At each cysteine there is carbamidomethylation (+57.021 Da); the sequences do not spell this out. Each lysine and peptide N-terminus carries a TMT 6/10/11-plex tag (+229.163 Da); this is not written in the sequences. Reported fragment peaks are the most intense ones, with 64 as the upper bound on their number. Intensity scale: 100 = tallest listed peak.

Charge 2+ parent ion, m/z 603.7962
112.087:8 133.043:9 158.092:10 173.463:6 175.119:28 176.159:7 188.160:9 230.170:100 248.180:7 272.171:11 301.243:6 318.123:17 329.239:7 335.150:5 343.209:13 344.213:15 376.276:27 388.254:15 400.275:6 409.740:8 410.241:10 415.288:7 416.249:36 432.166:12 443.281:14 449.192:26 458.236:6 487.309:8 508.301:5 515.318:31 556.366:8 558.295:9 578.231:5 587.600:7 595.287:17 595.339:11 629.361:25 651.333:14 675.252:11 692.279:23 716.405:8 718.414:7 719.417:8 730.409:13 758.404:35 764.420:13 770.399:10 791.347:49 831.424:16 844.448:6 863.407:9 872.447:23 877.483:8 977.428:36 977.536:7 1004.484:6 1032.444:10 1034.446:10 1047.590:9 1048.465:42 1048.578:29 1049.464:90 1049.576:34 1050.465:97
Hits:
* WVNENCR 99%
PTMs: only the fixed ones | Elemental formula: C48[13C]4H80N15[15N]O15S | Calculated mass: 1205.5814 Da | Error: -3.0 ppm | Explained intensity: 43% | Bond coverage: 6 of 6 | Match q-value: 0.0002 | Source protein: Protein chibby homolog 2 (CBY2, Q8NA61) | Residues: 135-141 | Taxon: Homo sapiens | Order not shown by the fragments: none
Explained peaks: 112.087: imm(R-NH3); 133.043: imm(C(cam)); 158.092: y1-NH3; 175.119: y1; 230.170: cleaved tag; 318.123: y2-NH3; 335.150: y2; 388.254: a1; 416.249: b1; 432.166: y3-NH3; 449.192: y3; 515.318: b2; 578.231: y4; 595.287: parent-NH3 2+; 629.361: b3; 675.252: y5-NH3; 692.279: y5; 730.409: a4; 758.404: b4; 791.347: y6; 844.448: a5; 872.447: b5

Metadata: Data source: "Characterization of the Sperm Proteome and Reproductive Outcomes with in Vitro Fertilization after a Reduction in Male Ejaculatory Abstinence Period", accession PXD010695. This sample is of Homo sapiens origin. Experimental condition: material: sperm from semen; clinical group: normal. Peptides were generated by digestion with trypsin. The instrument was Orbitrap Fusion, and the fragmentation method was HCD.